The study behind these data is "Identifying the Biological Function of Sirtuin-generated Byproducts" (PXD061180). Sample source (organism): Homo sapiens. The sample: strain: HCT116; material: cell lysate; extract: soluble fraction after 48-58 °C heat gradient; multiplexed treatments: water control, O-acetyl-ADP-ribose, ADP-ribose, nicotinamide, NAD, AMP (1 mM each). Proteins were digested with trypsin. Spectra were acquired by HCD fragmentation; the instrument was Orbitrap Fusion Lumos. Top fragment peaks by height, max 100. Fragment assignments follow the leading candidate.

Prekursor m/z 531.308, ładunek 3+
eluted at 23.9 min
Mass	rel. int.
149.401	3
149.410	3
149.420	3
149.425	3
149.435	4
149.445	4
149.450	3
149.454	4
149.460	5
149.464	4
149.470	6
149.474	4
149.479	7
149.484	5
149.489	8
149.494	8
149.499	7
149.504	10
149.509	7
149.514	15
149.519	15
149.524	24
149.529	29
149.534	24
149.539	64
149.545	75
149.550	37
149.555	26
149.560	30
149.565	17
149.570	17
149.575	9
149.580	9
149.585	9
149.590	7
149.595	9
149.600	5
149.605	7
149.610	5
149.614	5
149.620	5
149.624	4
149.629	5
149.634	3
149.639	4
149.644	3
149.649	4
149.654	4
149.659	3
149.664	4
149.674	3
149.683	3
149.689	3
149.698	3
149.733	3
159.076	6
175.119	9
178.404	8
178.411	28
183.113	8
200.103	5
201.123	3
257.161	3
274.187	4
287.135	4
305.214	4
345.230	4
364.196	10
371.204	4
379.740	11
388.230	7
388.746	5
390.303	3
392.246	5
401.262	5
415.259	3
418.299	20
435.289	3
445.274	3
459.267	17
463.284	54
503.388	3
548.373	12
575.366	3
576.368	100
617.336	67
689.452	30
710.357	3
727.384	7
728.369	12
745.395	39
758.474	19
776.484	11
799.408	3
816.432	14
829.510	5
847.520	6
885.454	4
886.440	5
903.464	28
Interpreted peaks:
mz,ion
175.119,y1
274.187,y2
388.230,y3
459.267,y4
617.336,y6
745.395,y7
816.432,y8
903.464,y9
392.246,b1
463.284,b2
576.368,b3
689.452,b4
776.484,b5
847.520,b6
257.161,y2-NH3
371.204,y3-NH3
727.384,y7-H2O
728.369,y7-NH3
364.196,y7-H2O^2
799.408,y8-NH3
885.454,y9-H2O
886.440,y9-NH3
445.274,b2-H2O
758.474,b5-H2O
829.510,b6-H2O
435.289,a2
548.373,a3
159.076,int(SA)
183.113,int(LS-H2O)
200.103,int(AQ)
201.123,int(LS)
287.135,int(SAQ)
305.214,whole tag
Call: (tmtpro)-SAILSAQSAANVR (99%)
Mods: a TMTpro tag on the N-terminus | Elemental formula: C61[13C]7H119N19[15N]2O22 | Calculated monoisotopic mass: 1590.9014 Da | Share of listed intensity explained: 43% | Cleavages seen: 11 of 12